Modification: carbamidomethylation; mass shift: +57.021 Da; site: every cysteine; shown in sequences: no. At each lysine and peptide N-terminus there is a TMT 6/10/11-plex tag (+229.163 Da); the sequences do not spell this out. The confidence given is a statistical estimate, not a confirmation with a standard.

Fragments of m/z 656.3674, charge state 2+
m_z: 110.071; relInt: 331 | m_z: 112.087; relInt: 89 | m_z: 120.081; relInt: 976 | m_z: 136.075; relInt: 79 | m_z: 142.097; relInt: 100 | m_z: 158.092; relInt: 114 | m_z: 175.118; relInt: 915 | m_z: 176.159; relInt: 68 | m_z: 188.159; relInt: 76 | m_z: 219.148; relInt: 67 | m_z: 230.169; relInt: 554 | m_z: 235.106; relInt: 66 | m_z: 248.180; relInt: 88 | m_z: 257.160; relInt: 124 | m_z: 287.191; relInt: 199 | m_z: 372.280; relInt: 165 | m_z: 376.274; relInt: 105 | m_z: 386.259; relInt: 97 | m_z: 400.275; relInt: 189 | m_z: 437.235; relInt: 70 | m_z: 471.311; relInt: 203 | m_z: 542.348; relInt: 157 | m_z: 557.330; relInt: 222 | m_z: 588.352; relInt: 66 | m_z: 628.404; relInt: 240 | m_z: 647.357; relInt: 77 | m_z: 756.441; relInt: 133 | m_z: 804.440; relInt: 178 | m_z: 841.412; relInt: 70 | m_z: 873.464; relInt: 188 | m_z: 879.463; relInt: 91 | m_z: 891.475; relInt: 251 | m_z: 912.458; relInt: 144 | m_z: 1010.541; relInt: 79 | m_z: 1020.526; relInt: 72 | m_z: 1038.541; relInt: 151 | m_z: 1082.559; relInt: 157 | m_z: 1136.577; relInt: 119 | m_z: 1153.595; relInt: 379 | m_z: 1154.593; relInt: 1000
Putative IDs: {"GIAADFSFVR": 0.99}
Modifications: only the fixed ones | Formula: C58[13C]4H95N14[15N]O16 | Precursor mass error: +1.3 ppm | Share of listed intensity explained: 59% | Bonds covered: 8 of 9 | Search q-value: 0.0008 | Measured neutral mass: 1310.720 Da | Residues the ladder does not order: D5-F6
Peak identities: 112.087 is Imm-R-NH3 | 120.081 is Imm-F | 158.092 is y1-NH3 | 175.118 is y1 | 230.169 is tag ion | 235.106 is internal FS | 257.160 is y2-NH3 | 287.191 is b1 | 372.280 is a2 | 400.275 is b2 | 471.311 is b3 | 542.348 is b4 | 647.357 is p-H2O 2+ | 804.440 is b6 | 841.412 is y7 | 873.464 is b7-H2O | 891.475 is b7 | 912.458 is y8 | 1010.541 is a8 | 1020.526 is b8-H2O | 1038.541 is b8

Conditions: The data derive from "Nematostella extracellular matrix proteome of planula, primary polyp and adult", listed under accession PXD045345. Biological source: Nematostella vectensis. The sample: material: decellularized mesoglea (extracellular matrix). The proteins had been digested by trypsin. Instrument: Q Exactive.